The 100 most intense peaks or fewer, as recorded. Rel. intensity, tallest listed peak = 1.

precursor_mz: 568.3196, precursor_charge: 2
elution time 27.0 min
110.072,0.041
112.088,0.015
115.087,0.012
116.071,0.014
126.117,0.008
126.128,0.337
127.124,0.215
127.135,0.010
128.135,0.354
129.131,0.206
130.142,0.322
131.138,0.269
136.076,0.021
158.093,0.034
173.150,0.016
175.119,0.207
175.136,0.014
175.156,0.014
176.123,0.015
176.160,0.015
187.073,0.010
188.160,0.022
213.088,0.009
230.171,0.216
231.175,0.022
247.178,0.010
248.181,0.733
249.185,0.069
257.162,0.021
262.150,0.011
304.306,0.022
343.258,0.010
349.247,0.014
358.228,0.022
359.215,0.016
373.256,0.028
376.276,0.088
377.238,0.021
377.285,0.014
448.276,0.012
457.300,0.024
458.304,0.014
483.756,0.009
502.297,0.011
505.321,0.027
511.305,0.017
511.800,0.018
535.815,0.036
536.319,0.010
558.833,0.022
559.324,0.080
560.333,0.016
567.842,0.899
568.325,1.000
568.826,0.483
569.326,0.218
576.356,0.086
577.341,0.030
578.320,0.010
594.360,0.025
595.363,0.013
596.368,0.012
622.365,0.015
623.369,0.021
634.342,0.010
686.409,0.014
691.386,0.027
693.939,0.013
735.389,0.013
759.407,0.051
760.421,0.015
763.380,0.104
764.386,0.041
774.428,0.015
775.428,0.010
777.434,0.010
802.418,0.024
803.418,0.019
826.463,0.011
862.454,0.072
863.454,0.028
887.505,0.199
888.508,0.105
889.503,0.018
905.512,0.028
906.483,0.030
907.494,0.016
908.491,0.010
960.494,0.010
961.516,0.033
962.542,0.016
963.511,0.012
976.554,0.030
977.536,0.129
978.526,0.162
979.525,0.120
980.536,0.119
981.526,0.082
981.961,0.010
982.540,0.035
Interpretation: (tmt)-FAEGEVVR
ID confidence: very high, 99%
Modifications: a TMT 6/10/11-plex tag on the N-terminus; Chemical formula: C48[13C]4H83N12[15N]O15; Mass error: +0.9 ppm; Explained intensity: 34%; Bonds covered: 7 of 7; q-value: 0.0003; Neutral mass: 1134.625 Da; Order not shown by the fragments: none
Peak identities:
128.135 reporter ion
126.128 reporter ion
130.142 reporter ion
131.138 reporter ion
230.171 tag ion
127.124 reporter ion
175.119 y1
129.131 reporter ion
763.380 b5
559.324 y5
862.454 b6
759.407 y7
764.386 b5 iso1
158.093 y1-NH3
961.516 b7
863.454 b6 iso1
373.256 y3
231.175 tag ion iso1
257.162 y2-NH3
377.238 b1
560.333 y5 iso1
176.123 y1 iso1
112.088 Imm-R-NH3
349.247 a1
735.389 a5
448.276 b2
502.297 y4
634.342 b4
127.135 reporter ion
126.117 reporter ion

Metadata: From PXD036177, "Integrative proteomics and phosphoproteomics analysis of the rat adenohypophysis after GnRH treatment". Derived from Rattus norvegicus. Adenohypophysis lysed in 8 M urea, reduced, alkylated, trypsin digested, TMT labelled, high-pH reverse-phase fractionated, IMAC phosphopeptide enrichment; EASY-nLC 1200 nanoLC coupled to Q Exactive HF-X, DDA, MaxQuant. Sample details: material: adenohypophysis; multiplexed conditions: negative control and GnRH (gonadorelin) treated. Protease used: trypsin. Peptide fragmentation: HCD.